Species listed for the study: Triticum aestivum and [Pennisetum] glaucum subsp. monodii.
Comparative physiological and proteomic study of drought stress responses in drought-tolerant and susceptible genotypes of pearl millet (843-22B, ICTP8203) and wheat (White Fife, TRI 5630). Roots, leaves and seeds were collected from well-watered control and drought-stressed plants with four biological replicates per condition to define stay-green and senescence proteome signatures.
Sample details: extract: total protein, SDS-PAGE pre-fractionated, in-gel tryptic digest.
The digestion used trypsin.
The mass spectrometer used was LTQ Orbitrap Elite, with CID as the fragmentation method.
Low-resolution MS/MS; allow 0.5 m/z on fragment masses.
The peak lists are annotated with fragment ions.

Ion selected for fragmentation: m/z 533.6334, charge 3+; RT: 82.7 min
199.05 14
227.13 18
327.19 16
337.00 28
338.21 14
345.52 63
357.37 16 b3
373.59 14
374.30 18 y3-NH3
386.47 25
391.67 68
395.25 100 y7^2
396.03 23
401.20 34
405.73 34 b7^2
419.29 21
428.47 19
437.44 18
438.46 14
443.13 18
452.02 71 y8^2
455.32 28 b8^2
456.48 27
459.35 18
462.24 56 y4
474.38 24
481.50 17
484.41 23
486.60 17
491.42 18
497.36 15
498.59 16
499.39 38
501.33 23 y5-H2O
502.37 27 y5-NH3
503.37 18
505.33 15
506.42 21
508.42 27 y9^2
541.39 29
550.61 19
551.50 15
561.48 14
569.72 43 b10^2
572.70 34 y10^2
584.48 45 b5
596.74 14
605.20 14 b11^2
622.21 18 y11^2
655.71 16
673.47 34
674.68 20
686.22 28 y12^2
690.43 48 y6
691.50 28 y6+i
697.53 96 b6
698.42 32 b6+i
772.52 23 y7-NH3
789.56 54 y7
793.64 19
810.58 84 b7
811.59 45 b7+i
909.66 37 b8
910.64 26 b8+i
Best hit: LDQVQLIVK(+43.01)GASER
Confidence in the match: fairly confident
Chemical formula: C68H119N21O23
Precursor mass error: -0.2 ppm
Bonds covered: 9 of 13
Neutral mass: 1597.878 Da